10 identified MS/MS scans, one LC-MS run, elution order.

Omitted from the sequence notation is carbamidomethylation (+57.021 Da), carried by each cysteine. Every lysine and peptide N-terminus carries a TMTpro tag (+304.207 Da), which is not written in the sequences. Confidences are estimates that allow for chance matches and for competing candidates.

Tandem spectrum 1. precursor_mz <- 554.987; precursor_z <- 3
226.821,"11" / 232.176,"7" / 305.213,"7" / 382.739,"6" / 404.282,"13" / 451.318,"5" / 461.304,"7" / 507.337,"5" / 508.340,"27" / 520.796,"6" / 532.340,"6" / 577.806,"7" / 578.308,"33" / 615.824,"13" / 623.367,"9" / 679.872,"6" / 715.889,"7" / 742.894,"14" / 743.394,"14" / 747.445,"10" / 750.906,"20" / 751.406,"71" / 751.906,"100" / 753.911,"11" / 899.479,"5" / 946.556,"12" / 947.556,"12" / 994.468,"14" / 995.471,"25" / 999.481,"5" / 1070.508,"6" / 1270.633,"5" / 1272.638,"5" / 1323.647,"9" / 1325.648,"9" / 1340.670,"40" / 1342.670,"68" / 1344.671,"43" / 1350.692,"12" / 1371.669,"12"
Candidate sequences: {"VGFRFEDGK": "very high, 99%"}
Fragment ions: y1+ = 451.318, y2+ = 508.340, y3+ = 623.367, y5+ = 899.479, b1+ = 404.282, b2+ = 461.304, b4++ = 382.739, b6++ = 520.796, b7++ = 578.308, b4-NH3+ = 747.445, intact tag = 305.213

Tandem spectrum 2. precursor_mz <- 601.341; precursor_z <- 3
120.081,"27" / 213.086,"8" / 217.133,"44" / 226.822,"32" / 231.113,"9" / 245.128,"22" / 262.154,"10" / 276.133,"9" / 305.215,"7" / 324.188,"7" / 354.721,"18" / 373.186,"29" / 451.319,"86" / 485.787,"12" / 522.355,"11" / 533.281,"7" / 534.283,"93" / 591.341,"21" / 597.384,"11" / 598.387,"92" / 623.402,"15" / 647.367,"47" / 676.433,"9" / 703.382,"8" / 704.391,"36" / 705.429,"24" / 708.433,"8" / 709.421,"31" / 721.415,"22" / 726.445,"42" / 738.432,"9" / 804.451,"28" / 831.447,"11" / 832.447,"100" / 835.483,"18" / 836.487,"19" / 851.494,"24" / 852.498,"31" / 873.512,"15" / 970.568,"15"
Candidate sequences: {"GGDLGQPFQFK": "very high, 99%"}
Fragment ions: y1+ = 451.319, y2+ = 598.387, y3+ = 726.445, y4+ = 873.512, y5+ = 970.568, y5++ = 485.787, b3+ = 534.283, b4+ = 647.367, b5+ = 704.391, b6+ = 832.447, y3-H2O+ = 708.433, y3-NH3+ = 709.421, a6+ = 804.451, internal-PF-CO = 217.133, internal-PF = 245.128, internal-FQ = 276.133, internal-QPF = 373.186, imm. F = 120.081, intact tag = 305.215
Further peaks fit a co-eluting peptide: TAGGLFIPDTAK [z=3] - y2+ = 522.355, b4+ = 591.341, y3+ = 623.402, y4+ = 738.432, y5+ = 835.483, b6+ = 851.494

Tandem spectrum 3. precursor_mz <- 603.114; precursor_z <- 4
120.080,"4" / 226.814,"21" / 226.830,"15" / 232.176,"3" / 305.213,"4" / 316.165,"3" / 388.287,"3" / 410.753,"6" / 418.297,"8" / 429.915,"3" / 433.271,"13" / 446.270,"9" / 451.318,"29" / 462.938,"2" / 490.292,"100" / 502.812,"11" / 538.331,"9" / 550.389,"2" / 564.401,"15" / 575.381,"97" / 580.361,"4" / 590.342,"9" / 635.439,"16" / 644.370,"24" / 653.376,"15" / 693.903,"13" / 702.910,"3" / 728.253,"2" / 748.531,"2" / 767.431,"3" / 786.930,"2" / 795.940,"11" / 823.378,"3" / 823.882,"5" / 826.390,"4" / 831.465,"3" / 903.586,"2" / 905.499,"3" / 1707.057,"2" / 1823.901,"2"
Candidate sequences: {"IPPHAALAETVEGAIAIK": "very high, 99%"}
Fragment ions: y1+ = 451.318, y2+ = 564.401, y3+ = 635.439, b1+ = 418.297, b5++ = 410.753, b6++ = 446.270, b7++ = 502.812, b8++ = 538.331, b10++ = 653.376, b11++ = 702.910, b12++ = 767.431, b13++ = 795.940, b14++ = 831.465, b10-H2O++ = 644.370, b11-H2O++ = 693.903, b13-H2O++ = 786.930, intact tag = 305.213

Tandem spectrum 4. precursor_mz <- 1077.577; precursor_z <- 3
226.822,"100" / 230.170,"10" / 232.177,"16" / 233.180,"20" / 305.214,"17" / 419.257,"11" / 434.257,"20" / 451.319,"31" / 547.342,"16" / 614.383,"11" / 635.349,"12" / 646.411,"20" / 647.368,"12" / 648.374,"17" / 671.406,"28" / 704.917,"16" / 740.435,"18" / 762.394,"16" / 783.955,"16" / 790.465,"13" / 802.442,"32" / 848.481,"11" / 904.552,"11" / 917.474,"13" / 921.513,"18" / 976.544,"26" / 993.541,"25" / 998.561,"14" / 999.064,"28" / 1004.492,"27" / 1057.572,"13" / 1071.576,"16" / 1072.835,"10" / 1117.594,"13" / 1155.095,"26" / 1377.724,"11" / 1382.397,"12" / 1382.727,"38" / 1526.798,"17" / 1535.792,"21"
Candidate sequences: {"NLDDKTIASFQQQLSDM(ox)GYK": "very high, 99%"}
Fragment ions: y1+ = 451.319, y2+ = 614.383, y3+ = 671.406, b1+ = 419.257, b3+ = 647.368, b4+ = 762.394, b6++ = 648.374, b7++ = 704.917, b8++ = 740.435, b9++ = 783.955, b11++ = 921.513, b10-H2O++ = 848.481, b12-H2O++ = 976.544, prec-H2O+++ = 1071.576, intact tag = 305.214

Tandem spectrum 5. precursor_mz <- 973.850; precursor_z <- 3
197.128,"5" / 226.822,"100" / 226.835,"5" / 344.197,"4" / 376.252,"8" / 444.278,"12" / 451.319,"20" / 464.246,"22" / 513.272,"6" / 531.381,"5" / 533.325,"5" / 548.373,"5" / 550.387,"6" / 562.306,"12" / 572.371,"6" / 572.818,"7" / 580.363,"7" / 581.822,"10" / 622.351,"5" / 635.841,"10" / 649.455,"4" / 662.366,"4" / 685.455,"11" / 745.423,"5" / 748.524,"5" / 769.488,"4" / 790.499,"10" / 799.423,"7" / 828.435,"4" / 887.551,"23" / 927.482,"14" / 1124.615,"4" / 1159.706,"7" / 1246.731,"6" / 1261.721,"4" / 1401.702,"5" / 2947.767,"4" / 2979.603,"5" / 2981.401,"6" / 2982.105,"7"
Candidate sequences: {"LDEHQPVFMPVGAFCPPLEK": "very high, 99%"}
Fragment ions: y1+ = 451.319, y2+ = 580.363, y4+ = 790.499, y5+ = 887.551, y5++ = 444.278, b2+ = 533.325, b3+ = 662.366, b4+ = 799.423, b5+ = 927.482, b5++ = 464.246, b7++ = 562.306, b8++ = 635.841, b9+ = 1401.702, internal-PVF = 344.197
Further peaks fit a co-eluting peptide: APVIFDNTVQVSVSPANEVVVK [z=3] - y2+ = 550.387, b3+ = 572.371, y3+ = 649.455, b4+ = 685.455, y4+ = 748.524, y8+ = 1159.706, y9+ = 1246.731

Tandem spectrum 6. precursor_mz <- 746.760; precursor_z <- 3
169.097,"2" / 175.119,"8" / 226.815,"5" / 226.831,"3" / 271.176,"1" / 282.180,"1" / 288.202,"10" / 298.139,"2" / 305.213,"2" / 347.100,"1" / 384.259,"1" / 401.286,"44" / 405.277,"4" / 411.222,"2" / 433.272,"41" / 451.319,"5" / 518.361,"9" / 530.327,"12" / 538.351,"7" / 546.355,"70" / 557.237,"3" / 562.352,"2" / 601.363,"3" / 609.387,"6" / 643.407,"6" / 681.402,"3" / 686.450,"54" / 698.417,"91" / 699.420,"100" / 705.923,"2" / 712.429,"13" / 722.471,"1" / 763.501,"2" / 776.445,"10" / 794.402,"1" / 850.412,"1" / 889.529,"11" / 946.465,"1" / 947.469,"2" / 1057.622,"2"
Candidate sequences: {"GTVVDIPALCDALASK": "high, 90%"}
Fragment ions: y1+ = 451.319, y2+ = 538.351, y3+ = 609.387, y4+ = 722.471, b3+ = 562.352, b5+ = 776.445, b6+ = 889.529, b8+ = 1057.622, b4-H2O+ = 643.407, intact tag = 305.213

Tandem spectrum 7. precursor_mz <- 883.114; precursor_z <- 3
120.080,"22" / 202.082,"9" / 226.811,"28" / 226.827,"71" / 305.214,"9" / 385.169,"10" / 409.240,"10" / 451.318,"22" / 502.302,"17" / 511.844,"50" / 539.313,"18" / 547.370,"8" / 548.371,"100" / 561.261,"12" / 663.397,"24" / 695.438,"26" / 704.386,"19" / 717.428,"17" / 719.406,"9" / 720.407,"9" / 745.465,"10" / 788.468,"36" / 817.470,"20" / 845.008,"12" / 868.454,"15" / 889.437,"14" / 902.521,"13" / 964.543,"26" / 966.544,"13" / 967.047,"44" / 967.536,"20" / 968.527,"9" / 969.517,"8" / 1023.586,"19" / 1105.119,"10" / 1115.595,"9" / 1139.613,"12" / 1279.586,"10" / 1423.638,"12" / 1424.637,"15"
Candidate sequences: {"AGVDGLFFLGSGGEFSQLGAEER": "high, 90%"}
Fragment ions: y5+ = 561.261, y8+ = 889.437, y12+ = 1279.586, y14+ = 1423.638, b5+ = 704.386, b6+ = 817.470, b7+ = 964.543, imm. F = 120.080, intact tag = 305.214, y14+ isotope = 1424.637

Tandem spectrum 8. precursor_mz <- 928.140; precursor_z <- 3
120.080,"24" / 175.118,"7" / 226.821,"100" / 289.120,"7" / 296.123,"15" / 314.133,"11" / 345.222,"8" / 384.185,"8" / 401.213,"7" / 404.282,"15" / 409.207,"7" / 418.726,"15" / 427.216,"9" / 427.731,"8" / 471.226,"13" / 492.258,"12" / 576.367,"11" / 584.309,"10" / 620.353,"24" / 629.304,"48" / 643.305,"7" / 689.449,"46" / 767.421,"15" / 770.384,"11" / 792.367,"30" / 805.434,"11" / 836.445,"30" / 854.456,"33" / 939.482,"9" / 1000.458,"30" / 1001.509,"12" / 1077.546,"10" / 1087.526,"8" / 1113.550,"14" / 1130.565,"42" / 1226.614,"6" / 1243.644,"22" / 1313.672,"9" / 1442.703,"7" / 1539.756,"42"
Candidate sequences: {"VTDFSFELPESLIAHYPMPER": "very high, 99%"}
Fragment ions: y1+ = 175.118, y3+ = 401.213, y5+ = 629.304, y6+ = 792.367, y8+ = 1000.458, y9+ = 1113.550, y10+ = 1226.614, y11+ = 1313.672, y12+ = 1442.703, y13+ = 1539.756, y13++ = 770.384, b1+ = 404.282, b3+ = 620.353, b4+ = 767.421, b5+ = 854.456, b6+ = 1001.509, b7+ = 1130.565, b8+ = 1243.644, b16++ = 1077.546, y3-NH3+ = 384.185, b5-H2O+ = 836.445, internal-PES-H2O = 296.123, internal-PES = 314.133, internal-LPES = 427.216, imm. F = 120.080

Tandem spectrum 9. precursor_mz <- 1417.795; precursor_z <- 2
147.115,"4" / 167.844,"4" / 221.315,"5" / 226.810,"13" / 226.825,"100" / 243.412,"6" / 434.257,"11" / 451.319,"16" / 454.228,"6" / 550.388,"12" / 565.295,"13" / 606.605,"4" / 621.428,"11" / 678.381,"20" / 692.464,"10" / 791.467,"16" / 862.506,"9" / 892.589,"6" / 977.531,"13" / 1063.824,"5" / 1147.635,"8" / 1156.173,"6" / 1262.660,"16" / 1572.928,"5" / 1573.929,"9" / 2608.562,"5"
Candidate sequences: {"EMLIADGIDPNELLNSLAAVK": "very high, 99%"}
Fragment ions: y1+ = 451.319, y2+ = 550.388, y3+ = 621.428, y4+ = 692.464, y12+ = 1572.928, b1+ = 434.257, b2+ = 565.295, b3+ = 678.381, b4+ = 791.467, b5+ = 862.506, b6+ = 977.531, b8+ = 1147.635, b9+ = 1262.660, internal-PNEL = 454.228, y12+ isotope = 1573.929

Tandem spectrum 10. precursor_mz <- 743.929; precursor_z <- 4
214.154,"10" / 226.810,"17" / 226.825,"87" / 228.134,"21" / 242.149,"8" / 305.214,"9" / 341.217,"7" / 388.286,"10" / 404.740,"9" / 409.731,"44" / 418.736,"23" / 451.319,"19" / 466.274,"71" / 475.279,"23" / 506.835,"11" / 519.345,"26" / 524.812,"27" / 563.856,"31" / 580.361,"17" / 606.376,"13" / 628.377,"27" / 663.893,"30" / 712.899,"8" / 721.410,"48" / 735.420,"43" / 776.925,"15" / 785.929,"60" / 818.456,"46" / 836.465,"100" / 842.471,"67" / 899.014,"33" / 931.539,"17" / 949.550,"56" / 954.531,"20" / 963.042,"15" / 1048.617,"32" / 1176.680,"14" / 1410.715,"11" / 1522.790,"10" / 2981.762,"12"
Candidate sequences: {"TLSETIVQLIEDAENKEK": "very high, 99%"}
Fragment ions: y1+ = 451.319, y2+ = 580.361, y3++ = 506.835, y4++ = 563.856, y5++ = 628.377, y6++ = 663.893, y7++ = 721.410, y8++ = 785.929, y9++ = 842.471, y10++ = 899.014, y11++ = 963.042, b2+ = 519.345, b3+ = 606.376, b4+ = 735.420, b5+ = 836.465, b6+ = 949.550, b7+ = 1048.617, b8+ = 1176.680, y7-NH3++ = 712.899, y8-H2O++ = 776.925, y11-NH3++ = 954.531, b5-H2O+ = 818.456, b6-H2O+ = 931.539, internal-QL-CO = 214.154, internal-VQ = 228.134, internal-QL = 242.149, internal-IVQ = 341.217, intact tag = 305.214

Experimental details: Cleavage enzyme: trypsin. Mass spectrometer used: Orbitrap Fusion Lumos.